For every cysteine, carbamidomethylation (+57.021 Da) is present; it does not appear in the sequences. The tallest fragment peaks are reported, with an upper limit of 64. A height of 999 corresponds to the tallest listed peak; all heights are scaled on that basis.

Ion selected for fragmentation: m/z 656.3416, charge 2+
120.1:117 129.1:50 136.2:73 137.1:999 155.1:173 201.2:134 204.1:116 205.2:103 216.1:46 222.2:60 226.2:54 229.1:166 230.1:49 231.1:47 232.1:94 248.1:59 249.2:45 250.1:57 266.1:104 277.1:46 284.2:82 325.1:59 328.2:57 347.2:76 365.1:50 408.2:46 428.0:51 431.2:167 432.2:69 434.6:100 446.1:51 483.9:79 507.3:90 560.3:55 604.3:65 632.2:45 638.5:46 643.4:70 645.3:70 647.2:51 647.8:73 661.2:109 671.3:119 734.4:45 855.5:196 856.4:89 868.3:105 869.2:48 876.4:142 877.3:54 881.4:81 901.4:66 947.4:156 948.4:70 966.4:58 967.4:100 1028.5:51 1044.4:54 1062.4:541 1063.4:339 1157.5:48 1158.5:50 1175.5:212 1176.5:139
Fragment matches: 137.1 -> y1-H2O; 1062.4 -> y9; 1063.4 -> y9 13C; 1175.5 -> y10; 155.1 -> y1; 431.2 -> y3; 947.4 -> y8; 876.4 -> y7; 1176.5 -> y10 13C; 120.1 -> immonium F; 661.2 -> y5; 266.1 -> y2-H2O; 232.1 -> b2-H2O; 284.2 -> y2; 881.4 -> b8; 347.2 -> b3-H2O; 643.4 -> y5-H2O; 948.4 -> y8 13C; 222.2 -> a2; 250.1 -> b2; 560.3 -> y4; 877.3 -> y7 13C; 1044.4 -> y9-H2O; 1028.5 -> b9; 365.1 -> b3; 1158.5 -> y10-NH3; 408.2 -> a4; 734.4 -> b7-H2O
Peptide call: K[Label:13C(6)15N(2)]IDASQTEFEK[Label:13C(6)15N(2)]
Probability: 0.99
Close rivals: -
Matched intensity: 61%
Protein: Protein transport protein Sec31A (SEC31A, O94979)
Taxon: Homo sapiens
Observed mass: 1310.669 Da

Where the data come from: The sample comes from Homo sapiens. Acquired on Orbitrap Fusion. The fragment scans are low resolution (about ±0.5 m/z).